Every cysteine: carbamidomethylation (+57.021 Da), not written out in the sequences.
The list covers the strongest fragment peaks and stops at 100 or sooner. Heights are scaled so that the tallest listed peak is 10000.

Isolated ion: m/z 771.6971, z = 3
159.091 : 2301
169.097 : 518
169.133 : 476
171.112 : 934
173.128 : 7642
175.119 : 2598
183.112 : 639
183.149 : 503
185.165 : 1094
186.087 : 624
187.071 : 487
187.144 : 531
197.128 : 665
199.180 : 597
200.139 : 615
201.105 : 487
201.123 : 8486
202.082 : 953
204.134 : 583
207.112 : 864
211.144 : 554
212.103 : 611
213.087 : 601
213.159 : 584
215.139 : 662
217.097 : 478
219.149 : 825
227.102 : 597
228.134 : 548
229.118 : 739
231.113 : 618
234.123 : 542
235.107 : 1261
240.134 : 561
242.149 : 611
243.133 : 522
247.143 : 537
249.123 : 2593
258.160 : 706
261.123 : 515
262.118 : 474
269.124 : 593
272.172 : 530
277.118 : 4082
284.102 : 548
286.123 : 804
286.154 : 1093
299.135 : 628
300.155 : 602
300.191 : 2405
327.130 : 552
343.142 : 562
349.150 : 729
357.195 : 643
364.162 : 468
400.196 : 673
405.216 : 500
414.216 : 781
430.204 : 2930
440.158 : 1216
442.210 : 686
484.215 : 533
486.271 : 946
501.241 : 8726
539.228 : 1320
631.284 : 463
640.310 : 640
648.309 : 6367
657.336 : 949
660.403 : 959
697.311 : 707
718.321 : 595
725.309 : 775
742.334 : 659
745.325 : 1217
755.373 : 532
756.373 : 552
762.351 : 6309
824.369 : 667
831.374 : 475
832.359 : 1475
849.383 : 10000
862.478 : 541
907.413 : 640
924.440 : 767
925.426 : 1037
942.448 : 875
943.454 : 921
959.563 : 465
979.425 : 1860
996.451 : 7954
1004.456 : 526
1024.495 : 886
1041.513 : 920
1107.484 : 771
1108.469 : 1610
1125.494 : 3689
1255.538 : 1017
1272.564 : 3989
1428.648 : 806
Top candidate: TVVWNGPMGVFEFSNFAN(-17.03)GTR
ID confidence: 0.65
Runners-up: none in contention
What each peak is: 849.38 (y8), 501.24 (y5), 201.12 (b2), 996.45 (y9), 173.13 (a2), 648.31 (y6), 762.35 (y7), 277.12 (FE internal), 1272.56 (y11), 1125.49 (y10), 430.20 (y4), 175.12 (y1), 249.12 (FE-CO internal), 300.19 (b3), 159.09 (imm. W), 979.43 (y9-NH3), 1108.47 (y10-NH3), 832.36 (y8-NH3), 235.11 (FS internal), 745.33 (y7-NH3), 286.15 (VW internal), 925.43 (b9-NH3), 1255.54 (y11-NH3), 202.08 (SN internal), 657.34 (b6), 486.27 (b4), 943.45 (b9 13C), 1041.51 (b10), 1024.50 (b10-NH3), 942.45 (b9), 207.11 (FS-CO internal), 219.15 (VF-CO internal), 1428.65 (y13), 286.12 (GPM internal), 1107.48 (y10-H2O), 924.44 (b9-H2O), 349.15 (FSN internal), 258.16 (VW-CO internal), 400.20 (VWN internal), 640.31 (b6-NH3), 183.11 (b2-H2O), 269.12 (NGP internal), 343.14 (GPMG internal), 327.13 (AN(-17.03)GT internal), 234.12 (NF-CO internal), 247.14 (VF internal), 484.22 (y5-NH3), 217.10 (FS-H2O internal), 831.37 (y8-H2O), 262.12 (NF internal), 631.28 (y6-NH3)

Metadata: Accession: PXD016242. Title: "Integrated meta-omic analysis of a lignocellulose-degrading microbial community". The sample: organism: SEM1b microbial consortium (Ruminiclostridium thermocellum, Coprothermobacter proteolyticus, Methanothermobacter thermautotrophicus and others); material: cells from culture; medium: spruce cellulose medium; time: 18 h. Protease used: trypsin. Tandem mass spectra were obtained on Q Exactive by means of HCD fragmentation.